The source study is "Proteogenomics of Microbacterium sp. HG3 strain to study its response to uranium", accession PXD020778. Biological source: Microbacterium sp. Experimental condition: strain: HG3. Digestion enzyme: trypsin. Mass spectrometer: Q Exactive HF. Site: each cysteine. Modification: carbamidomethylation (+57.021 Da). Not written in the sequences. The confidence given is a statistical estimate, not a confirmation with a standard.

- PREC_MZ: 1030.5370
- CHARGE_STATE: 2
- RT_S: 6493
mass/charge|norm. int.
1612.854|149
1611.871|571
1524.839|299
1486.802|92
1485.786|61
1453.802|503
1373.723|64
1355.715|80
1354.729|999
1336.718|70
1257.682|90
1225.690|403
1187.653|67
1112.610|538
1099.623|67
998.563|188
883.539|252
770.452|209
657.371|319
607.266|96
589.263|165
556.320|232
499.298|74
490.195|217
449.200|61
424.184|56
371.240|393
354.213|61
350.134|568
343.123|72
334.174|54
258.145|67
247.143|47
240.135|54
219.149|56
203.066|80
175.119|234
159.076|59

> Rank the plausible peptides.
- SDFVSAVELNDLLTGGAPVR, 99%

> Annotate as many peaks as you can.
175.119 [y1], 371.240 [y3], 499.298 [y5], 556.320 [y6], 657.371 [y7], 770.452 [y8], 883.539 [y9], 998.563 [y10], 1112.610 [y11], 1225.690 [y12], 1354.729 [y13], 1453.802 [y14], 1524.839 [y15], 1611.871 [y16], 203.066 [b2], 350.134 [b3], 449.200 [b4], 354.213 [y3-NH3], 1336.718 [y13-H2O], 589.263 [b6-H2O], 159.076 [int(SA)], 219.149 [int(FV-CO)], 240.135 [int(VSA-H2O)], 247.143 [int(FV)], 258.145 [int(VSA)], 334.174 [int(FVS)]

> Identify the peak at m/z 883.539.
m/z 883.539 is due to y9, that is, the last 9 residues (LLTGGAPVR), charge 1+.